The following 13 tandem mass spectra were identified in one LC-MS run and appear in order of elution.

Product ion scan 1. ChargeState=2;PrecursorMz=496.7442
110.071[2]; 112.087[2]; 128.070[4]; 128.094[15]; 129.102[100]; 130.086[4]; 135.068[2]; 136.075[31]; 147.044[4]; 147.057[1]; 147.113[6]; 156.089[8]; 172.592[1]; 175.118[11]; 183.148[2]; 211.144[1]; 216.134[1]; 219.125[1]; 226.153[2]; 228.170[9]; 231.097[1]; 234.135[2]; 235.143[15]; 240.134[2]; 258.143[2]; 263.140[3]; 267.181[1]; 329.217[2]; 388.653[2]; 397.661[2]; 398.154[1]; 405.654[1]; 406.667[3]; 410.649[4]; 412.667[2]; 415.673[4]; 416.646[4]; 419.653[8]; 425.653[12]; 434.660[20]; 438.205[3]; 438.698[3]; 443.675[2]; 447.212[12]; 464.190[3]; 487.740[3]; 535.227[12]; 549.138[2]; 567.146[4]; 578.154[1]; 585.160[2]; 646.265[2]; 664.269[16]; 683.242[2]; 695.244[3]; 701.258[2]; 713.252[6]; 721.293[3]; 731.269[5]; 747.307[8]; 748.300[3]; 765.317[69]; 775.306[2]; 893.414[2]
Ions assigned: 175.12 y1 +R, 464.19 y3 +C[+71.0371]D, 535.23 y4 +A, 664.27 y5 +E, 765.32 y6 +T, 893.41 y7 +K, 447.21 y7++, 228.17 b2 +VK, 329.22 b3 +T, 646.27 y5-H2O, 747.31 y6-H2O, 438.21 y7-H2O++, 438.70 y7-NH3++, 211.14 b2-NH3, 487.74 prec-H2O++, 112.09 immonium R-NH3
Interpretation: VKTEAC[+71.0371]DR, probable
Neutral mass: 991.474 Da

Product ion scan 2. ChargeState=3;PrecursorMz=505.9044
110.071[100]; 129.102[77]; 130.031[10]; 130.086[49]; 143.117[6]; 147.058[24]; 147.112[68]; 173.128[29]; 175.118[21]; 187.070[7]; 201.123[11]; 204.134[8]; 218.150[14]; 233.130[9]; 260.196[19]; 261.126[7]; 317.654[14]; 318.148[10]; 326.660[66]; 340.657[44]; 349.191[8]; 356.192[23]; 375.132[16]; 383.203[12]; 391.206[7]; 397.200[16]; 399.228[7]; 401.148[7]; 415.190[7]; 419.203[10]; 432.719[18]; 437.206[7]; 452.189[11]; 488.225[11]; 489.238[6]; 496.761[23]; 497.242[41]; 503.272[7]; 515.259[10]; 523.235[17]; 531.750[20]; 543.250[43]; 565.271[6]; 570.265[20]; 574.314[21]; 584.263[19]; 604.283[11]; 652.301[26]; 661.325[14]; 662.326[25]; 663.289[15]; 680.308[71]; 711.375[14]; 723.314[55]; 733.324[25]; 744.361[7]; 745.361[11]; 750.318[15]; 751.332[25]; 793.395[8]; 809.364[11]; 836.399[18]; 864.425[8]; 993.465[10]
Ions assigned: 147.11 y1 +K, 218.15 y2 +A, 349.19 y3 +M, 523.24 y4 +C[+71.0371], 723.31 y6 +AE, 836.40 y7 +I, 415.19 b3 +ERE, 543.25 b4 +Q, 680.31 b5 +H, 340.66 b5++, 793.40 b6 +I, 397.20 b6++, 864.43 b7 +A, 432.72 b7++, 993.47 b8 +E, 497.24 b8++, 584.26 b9++ +C[+71.0371], 129.10 y1-H2O, 130.09 y1-NH3, 201.12 y2-NH3, 663.29 b5-NH3, 515.26 a4, 375.13 internal AEC[+71.0371], 110.07 immonium H
Interpretation: EREQHIAEC[+71.0371]MAK, probable
Neutral mass: 1514.691 Da

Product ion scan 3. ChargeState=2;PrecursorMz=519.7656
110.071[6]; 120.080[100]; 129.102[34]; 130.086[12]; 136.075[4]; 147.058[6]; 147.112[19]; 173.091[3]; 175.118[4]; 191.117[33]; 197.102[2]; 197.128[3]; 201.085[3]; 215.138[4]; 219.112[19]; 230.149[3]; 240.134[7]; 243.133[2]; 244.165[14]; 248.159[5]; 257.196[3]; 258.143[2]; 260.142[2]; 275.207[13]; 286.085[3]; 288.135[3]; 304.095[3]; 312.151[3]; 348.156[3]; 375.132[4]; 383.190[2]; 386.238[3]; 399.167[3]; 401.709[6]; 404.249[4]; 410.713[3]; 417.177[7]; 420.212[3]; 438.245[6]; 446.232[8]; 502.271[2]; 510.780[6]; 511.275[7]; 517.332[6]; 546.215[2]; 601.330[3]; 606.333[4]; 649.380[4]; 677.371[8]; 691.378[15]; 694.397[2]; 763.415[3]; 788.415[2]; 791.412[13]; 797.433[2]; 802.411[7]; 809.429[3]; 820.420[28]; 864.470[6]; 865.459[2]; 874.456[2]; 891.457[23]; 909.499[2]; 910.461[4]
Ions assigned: 147.11 y1 +K, 275.21 y2 +K, 404.25 y3 +E, 517.33 y4 +L, 691.38 y5 +C[+71.0371], 820.42 y6 +E, 410.71 y6++, 891.46 y7 +A, 446.23 y7++, 219.11 b2 +FA, 348.16 b3 +E, 129.10 y1-H2O, 130.09 y1-NH3, 257.20 y2-H2O, 386.24 y3-H2O, 802.41 y6-H2O, 401.71 y6-H2O++, 191.12 a2, 173.09 internal AE-CO, 201.09 internal AE, 215.14 internal LE-CO, 230.15 internal EK-CO, 240.13 internal EK-H2O, 243.13 internal LE, 258.14 internal EK, 260.14 internal C[+71.0371]L-CO, 286.09 internal EC[+71.0371]-H2O, 288.14 internal C[+71.0371]L, 304.10 internal EC[+71.0371], 375.13 internal AEC[+71.0371], 399.17 internal EC[+71.0371]L-H2O, 417.18 internal EC[+71.0371]L, 120.08 immonium F
Interpretation: FAEC[+71.0371]LEKK, probable
Neutral mass: 1037.517 Da

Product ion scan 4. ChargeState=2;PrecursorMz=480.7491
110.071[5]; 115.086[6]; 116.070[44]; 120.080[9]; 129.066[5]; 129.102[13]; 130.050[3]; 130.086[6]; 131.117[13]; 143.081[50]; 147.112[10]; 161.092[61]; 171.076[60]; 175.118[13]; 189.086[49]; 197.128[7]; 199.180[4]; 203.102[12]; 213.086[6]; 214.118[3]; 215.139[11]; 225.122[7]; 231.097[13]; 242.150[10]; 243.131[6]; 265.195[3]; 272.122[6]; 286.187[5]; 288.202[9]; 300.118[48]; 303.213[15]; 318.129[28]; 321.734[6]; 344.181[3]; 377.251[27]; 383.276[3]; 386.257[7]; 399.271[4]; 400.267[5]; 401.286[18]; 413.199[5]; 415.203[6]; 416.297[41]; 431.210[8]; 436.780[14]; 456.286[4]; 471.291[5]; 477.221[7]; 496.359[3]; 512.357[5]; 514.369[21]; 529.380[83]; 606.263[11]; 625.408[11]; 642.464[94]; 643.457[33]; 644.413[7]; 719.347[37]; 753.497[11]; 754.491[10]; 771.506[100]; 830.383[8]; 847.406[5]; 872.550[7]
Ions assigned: 175.12 y1 +R, 477.22 y3 +C[+71.0371]Q, 606.26 y4 +E, 719.35 y5 +L, 847.41 y6 +Q, 242.15 b2 +LQ, 830.38 y6-NH3, 415.20 y6-H2O++, 225.12 b2-NH3
Interpretation: LQLEC[+71.0371]QR, probable
Neutral mass: 959.484 Da

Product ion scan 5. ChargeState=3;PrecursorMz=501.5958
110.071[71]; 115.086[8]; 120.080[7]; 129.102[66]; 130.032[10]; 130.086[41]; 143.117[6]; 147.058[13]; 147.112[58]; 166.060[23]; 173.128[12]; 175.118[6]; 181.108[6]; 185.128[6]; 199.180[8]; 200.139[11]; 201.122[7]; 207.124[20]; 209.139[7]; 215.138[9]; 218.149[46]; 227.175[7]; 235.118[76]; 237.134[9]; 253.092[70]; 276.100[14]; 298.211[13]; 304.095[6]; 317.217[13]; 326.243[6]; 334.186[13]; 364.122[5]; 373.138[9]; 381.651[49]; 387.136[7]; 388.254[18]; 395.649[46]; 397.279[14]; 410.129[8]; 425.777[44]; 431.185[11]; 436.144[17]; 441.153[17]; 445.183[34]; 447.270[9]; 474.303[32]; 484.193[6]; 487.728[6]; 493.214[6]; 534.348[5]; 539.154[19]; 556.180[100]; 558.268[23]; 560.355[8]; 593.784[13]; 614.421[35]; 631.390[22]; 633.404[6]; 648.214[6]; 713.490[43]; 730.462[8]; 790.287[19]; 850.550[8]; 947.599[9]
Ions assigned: 147.11 y1 +K, 218.15 y2 +A, 317.22 y3 +V, 388.25 y4 +A, 614.42 y6 +LL, 713.49 y7 +V, 850.55 y8 +H, 425.78 y8++, 947.60 y9 +P, 474.30 y9++, 304.10 b2 +C[+71.0371]E, 441.15 b3 +H, 556.18 b4 +D, 790.29 b6 +PH, 395.65 b6++, 445.18 b7++ +V, 558.27 b9++ +LL, 593.78 b10++ +A, 129.10 y1-H2O, 130.09 y1-NH3, 200.14 y2-H2O, 201.12 y2-NH3, 147.06 a1, 276.10 a2, 185.13 internal LA, 199.18 internal LL-CO, 207.12 internal PH-CO, 209.14 internal HV-CO, 227.18 internal LL, 235.12 internal PH, 237.13 internal HV, 253.09 internal HD, 298.21 internal LLA, 326.24 internal VLL, 334.19 internal PHV, 397.28 internal VLLA, 447.27 internal PHVL, 560.36 internal PHVLL, 631.39 internal PHVLLA, 110.07 immonium H
Interpretation: C[+71.0371]EHDPHVLLAVAK, probable
Neutral mass: 1501.766 Da

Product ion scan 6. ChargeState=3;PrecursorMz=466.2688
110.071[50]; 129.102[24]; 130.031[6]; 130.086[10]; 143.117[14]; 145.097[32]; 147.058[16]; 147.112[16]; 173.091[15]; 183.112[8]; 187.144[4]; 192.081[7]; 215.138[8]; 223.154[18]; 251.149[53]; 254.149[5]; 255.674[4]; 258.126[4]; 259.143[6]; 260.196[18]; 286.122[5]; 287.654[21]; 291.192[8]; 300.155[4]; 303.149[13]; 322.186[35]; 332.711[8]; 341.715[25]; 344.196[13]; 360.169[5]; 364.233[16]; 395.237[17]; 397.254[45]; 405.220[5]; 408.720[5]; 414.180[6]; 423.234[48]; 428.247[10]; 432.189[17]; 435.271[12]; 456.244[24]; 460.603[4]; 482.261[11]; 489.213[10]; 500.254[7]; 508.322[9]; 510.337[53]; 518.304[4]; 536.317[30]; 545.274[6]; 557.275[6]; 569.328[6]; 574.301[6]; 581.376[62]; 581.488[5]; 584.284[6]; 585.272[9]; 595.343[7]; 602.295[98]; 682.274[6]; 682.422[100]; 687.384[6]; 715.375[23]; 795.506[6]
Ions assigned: 147.11 y1 +K, 260.20 y2 +I, 397.25 y3 +H, 510.34 y4 +L, 255.67 y4++, 581.38 y5 +A, 291.19 y5++, 682.42 y6 +T, 341.72 y6++, 795.51 y7 +I, 303.15 b2 +C[+71.0371]K, 432.19 b3 +E, 545.27 b4 +L, 602.30 b5 +G, 715.38 b6 +I, 408.72 b7++ +T, 129.10 y1-H2O, 130.09 y1-NH3, 332.71 y6-H2O++, 286.12 b2-NH3, 414.18 b3-H2O, 584.28 b5-H2O, 585.27 b5-NH3, 147.06 a1, 574.30 a5, 687.38 a6, 145.10 internal TA-CO, 173.09 internal TA, 187.14 internal IT-CO, 215.14 internal IT, 223.15 internal LH-CO, 251.15 internal LH, 300.16 internal ELG, 322.19 internal ALH, 364.23 internal LHI, 423.23 internal TALH, 428.25 internal KELG, 435.27 internal ALHI, 110.07 immonium H
Interpretation: C[+71.0371]KELGITALHIK, probable
Neutral mass: 1395.785 Da

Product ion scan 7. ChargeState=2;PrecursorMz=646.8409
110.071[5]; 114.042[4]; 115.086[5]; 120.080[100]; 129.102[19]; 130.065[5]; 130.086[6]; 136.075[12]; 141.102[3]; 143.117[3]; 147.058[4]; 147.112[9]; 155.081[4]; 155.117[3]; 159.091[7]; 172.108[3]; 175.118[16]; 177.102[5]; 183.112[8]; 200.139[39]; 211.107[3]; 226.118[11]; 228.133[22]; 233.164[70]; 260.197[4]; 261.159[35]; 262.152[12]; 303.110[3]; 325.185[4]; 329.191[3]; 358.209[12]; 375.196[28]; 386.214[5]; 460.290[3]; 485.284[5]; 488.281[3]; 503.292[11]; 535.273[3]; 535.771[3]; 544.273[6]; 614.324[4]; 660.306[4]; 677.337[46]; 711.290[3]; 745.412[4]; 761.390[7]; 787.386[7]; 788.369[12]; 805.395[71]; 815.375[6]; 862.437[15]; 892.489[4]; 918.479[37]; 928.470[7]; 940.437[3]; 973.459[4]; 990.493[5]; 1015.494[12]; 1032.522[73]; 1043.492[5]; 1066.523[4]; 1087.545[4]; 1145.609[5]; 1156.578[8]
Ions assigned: 175.12 y1 +R, 262.15 y2 +S, 503.29 y4 +QL, 677.34 y5 +C[+71.0371], 805.40 y6 +Q, 918.48 y7 +I, 1032.52 y8 +N, 1145.61 y9 +L, 261.16 b2 +FL, 488.28 b4 +NI, 358.21 y3-NH3, 485.28 y4-H2O, 660.31 y5-NH3, 787.39 y6-H2O, 788.37 y6-NH3, 1015.49 y8-NH3, 233.16 a2, 460.29 a4, 200.14 internal LN-CO, 228.13 internal LN, 303.11 internal QC[+71.0371], 120.08 immonium F
Interpretation: FLNIQC[+71.0371]QLSR, probable
Neutral mass: 1291.667 Da

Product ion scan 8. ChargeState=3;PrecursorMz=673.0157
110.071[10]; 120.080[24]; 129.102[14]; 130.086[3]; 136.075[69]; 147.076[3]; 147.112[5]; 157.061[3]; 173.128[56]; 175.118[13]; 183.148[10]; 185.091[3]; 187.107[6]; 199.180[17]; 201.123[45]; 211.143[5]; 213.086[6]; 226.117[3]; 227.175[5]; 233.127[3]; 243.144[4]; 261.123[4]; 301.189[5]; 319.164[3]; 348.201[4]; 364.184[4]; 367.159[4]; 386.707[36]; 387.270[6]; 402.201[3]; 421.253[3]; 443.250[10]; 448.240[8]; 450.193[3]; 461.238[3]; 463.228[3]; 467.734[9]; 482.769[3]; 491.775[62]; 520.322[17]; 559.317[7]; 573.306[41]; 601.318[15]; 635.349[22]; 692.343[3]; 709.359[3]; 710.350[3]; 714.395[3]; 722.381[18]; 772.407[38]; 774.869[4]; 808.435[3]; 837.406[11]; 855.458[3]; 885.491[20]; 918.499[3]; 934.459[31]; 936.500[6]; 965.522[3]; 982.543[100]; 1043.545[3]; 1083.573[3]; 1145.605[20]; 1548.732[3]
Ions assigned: 175.12 y1 +R, 387.27 y3 +VL, 559.32 y5 +GD, 722.38 y6 +Y, 837.41 y7 +D, 934.46 y8 +P, 467.73 y8++, 1548.73 y14, 774.87 y14++, 227.18 b2 +LI, 1083.57 b10, 918.50 b9-H2O, 199.18 a2, 367.16 internal PGPD, 120.08 immonium F, 136.08 immonium Y
Interpretation: LINKPGPDTFPDYGDVLR, secure
PTMs: none
Matched intensity: 26%
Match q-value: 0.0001
Neutral mass: 2016.025 Da

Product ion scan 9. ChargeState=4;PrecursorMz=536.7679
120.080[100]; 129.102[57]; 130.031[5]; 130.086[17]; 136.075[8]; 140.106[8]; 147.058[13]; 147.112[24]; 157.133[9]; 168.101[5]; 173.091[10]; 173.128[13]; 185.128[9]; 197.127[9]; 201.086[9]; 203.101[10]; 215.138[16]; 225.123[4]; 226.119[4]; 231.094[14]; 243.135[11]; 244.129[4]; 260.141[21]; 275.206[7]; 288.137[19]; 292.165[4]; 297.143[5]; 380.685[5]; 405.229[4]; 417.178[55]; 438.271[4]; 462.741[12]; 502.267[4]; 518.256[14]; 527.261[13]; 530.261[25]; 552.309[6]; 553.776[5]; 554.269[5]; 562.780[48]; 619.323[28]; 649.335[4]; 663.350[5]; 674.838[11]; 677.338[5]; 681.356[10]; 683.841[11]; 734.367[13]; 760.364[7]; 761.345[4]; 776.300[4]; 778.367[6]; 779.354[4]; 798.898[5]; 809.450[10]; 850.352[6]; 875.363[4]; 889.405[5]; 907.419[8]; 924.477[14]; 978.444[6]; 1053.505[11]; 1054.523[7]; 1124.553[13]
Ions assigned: 147.11 y1 +K, 275.21 y2 +K, 438.27 y3 +Y, 552.31 y4 +N, 681.36 y5 +E, 809.45 y6 +K, 405.23 y6++, 924.48 y7 +D, 462.74 y7++, 1053.51 y8 +E, 527.26 y8++, 1124.55 y9 +A, 562.78 y9++, 619.32 y10++ +L, 683.84 y11++ +E, 734.37 y12++ +T, 288.14 b2 +C[+71.0371]L, 417.18 b3 +E, 530.26 b4 +L, 677.34 b5 +F, 778.37 b6 +T, 907.42 b7 +E, 129.10 y1-H2O, 130.09 y1-NH3, 663.35 y5-H2O, 518.26 y8-H2O++, 553.78 y9-H2O++, 554.27 y9-NH3++, 674.84 y11-H2O++, 798.90 y13-H2O++, 760.36 b6-H2O, 889.41 b7-H2O, 147.06 a1, 260.14 a2, 502.27 a4, 649.34 a5, 157.13 internal LA-CO, 173.09 internal AE-CO, 185.13 internal LA, 201.09 internal AE, 203.10 internal TE-CO, 215.14 internal LE-CO, 225.12 internal LE-H2O, 231.09 internal TE, 243.14 internal LE, 244.13 internal DK, 292.17 internal YK, 120.08 immonium F, 136.08 immonium Y
Interpretation: C[+71.0371]LELFTELAEDKENYKK, probable
Neutral mass: 2143.042 Da

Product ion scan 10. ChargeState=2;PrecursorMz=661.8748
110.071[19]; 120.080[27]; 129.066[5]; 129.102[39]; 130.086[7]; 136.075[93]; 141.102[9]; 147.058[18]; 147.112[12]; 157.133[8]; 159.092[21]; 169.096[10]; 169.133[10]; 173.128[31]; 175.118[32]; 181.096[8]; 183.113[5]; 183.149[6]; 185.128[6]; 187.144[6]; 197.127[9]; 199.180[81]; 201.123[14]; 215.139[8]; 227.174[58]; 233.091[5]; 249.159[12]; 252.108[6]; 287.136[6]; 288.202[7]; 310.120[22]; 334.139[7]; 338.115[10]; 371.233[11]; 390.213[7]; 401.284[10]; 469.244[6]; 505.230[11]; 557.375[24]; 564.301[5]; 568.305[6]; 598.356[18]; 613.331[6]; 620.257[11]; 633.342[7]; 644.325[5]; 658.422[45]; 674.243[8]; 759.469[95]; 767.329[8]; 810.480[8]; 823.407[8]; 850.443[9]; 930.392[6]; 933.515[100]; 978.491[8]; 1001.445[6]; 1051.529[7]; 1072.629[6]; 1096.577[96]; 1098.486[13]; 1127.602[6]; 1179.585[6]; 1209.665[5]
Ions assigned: 175.12 y1 +R, 288.20 y2 +L, 401.28 y3 +L, 557.38 y5 +GV, 658.42 y6 +T, 759.47 y7 +T, 933.52 y8 +C[+71.0371], 1096.58 y9 +Y, 1209.67 y10 +L, 227.17 b2 +LL, 371.23 y7-H2O++, 199.18 a2, 310.12 internal YC[+71.0371]-CO, 338.12 internal YC[+71.0371], 136.08 immonium Y
Interpretation: LLYC[+71.0371]TTGVLLR, probable
Neutral mass: 1321.735 Da

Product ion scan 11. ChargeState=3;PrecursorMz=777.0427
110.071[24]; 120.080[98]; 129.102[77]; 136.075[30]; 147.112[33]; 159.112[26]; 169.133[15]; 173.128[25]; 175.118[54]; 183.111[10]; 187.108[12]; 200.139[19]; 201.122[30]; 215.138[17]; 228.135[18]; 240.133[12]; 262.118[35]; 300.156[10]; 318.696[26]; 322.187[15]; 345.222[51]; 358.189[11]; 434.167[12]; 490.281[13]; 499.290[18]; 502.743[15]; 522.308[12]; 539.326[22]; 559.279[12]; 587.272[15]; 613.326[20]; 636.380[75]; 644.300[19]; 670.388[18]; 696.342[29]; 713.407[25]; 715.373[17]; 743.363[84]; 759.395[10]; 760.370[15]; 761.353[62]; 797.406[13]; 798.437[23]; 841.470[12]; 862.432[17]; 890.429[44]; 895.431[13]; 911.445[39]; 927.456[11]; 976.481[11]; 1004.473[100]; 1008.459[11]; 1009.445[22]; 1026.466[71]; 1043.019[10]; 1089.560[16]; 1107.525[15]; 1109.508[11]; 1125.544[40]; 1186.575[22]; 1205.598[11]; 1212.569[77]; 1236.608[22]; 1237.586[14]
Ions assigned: 175.12 y1 +R, 322.19 y2 +F, 522.31 y4 +SL, 696.34 y5 +C[+71.0371], 797.41 y6 +T, 911.45 y7 +N, 1026.47 y8 +D, 1125.54 y9 +V, 1212.57 y10 +S, 187.11 b2 +SV, 587.27 b5 +RED, 644.30 b6 +G, 743.36 b7 +V, 890.43 b8 +F, 1004.47 b9 +N, 502.74 b9++, 559.28 b10++ +I, 1008.46 y8-H2O, 1009.45 y8-NH3, 1107.53 y9-H2O, 1186.58 b11-H2O, 159.11 a2, 715.37 a7, 976.48 a9, 173.13 internal IS-CO, 183.11 internal IS-H2O, 200.14 internal NI-CO, 201.12 internal IS, 228.14 internal NI, 262.12 internal FN, 120.08 immonium F
Interpretation: SVREDGVFNISVDNTC[+71.0371]SLFR, probable
Neutral mass: 2328.106 Da

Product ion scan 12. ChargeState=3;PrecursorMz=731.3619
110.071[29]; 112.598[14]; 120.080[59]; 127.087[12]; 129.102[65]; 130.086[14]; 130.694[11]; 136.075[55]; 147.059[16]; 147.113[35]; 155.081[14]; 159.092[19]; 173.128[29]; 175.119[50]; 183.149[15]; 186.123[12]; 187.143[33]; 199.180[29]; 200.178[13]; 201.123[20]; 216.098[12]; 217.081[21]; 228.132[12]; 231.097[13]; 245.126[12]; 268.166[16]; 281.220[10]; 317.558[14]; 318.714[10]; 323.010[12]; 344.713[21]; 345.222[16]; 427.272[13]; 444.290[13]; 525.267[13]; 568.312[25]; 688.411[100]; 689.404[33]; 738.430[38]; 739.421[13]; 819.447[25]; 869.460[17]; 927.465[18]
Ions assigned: 175.12 y1 +R, 345.22 y3 +GL, 444.29 y4 +V, 688.41 y6 +PF, 344.71 y6++, 819.45 y7 +M, 568.31 b5, 738.43 b7 +VA, 869.46 b8 +M, 427.27 y4-NH3, 110.07 immonium H, 120.08 immonium F
Interpretation: VLAHFVAMC[+71.0371]DTNMPFVGLR, probable
Neutral mass: 2191.064 Da

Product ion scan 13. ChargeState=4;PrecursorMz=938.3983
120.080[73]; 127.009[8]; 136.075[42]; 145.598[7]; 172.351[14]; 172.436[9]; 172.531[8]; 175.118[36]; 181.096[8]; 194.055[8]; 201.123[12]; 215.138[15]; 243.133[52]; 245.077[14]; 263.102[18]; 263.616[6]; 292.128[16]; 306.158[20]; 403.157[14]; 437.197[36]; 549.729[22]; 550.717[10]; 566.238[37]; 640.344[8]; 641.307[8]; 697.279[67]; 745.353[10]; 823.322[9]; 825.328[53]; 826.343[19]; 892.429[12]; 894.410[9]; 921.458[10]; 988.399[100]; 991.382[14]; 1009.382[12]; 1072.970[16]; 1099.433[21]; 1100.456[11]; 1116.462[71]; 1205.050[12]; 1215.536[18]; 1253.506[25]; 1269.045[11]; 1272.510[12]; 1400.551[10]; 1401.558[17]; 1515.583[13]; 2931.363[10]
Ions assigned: 175.12 y1 +R, 306.16 y2 +M, 437.20 y3 +M, 566.24 y4 +E, 697.28 y5 +M, 825.33 y6 +Q, 988.40 y7 +Y, 1116.46 y8 +Q, 1215.54 y9 +V, 243.13 b2 +LE, 745.35 b6, 892.43 b7 +F, 1072.97 b18++, 1099.43 y8-NH3, 549.73 y8-H2O++, 215.14 a2, 245.08 internal ED, 263.10 internal DF, 292.13 internal QY, 120.08 immonium F, 136.08 immonium Y
Interpretation: LEITNC[+71.0371]FPFPQHTEDDADFDEVQYQMEMMR, probable
Neutral mass: 3749.564 Da

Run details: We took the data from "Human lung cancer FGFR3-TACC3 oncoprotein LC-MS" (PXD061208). Sample source (organism): Homo sapiens. RIPA lysis, anti-FLAG M2 bead immunoprecipitation, FASP trypsin digestion; nanoLC (C18, 60 min gradient) on Orbitrap Exploris 480 with FAIMS (-40/-60 V), DDA HCD, label-free. The sample: strain: A549; material: cell lysate immunoprecipitate; genotype: FGFR3 overexpression; extract: anti-FLAG immunoprecipitation. Enzyme used for proteolysis: trypsin. Spectra from Orbitrap Exploris 480, fragmentation method HCD.